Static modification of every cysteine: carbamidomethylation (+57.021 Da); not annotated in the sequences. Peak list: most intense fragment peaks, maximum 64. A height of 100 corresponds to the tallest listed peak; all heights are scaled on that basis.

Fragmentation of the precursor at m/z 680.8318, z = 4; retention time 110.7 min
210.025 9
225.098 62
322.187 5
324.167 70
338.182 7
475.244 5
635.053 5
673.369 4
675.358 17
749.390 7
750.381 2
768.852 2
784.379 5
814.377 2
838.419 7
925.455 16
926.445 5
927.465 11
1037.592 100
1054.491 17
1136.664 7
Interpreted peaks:
y2 +YR 338.182
y3 +H 475.244
y5 +SL 675.358
y6 +Y 838.419
y7 +S 925.455
y8 +E 1054.491
y13^2 768.852
b3 +AIH 322.187
b8 814.377
b9 +I 927.465
b15^2 784.379
Rank 1: AIHYSNAGIKEPNDGVESYSLHYR [90%]
Modified residues: none
Theoretical neutral mass: 2719.2990 Da
Error: -0.3 ppm
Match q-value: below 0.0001
Taxon: Pseudomonas putida
Measured neutral mass: 2719.298 Da
Order not shown by the fragments: A1-H3, Y4-G8, K10-E11, P12-G15, S20-L21, Y23-R24

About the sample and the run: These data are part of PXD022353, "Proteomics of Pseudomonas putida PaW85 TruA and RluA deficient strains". The origin of the sample is Pseudomonas putida KT2440. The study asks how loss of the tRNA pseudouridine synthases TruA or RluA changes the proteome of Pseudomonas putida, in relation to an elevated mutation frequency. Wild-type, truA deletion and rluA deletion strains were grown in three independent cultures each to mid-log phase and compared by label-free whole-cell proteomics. Sample details: strain: PaW85 (KT2440 isogenic); material: whole cells; genotype: truA deletion; medium: M9 glucose + casamino acids; time: mid-log phase. Protein digestion was performed with trypsin. Measured on LTQ Orbitrap XL.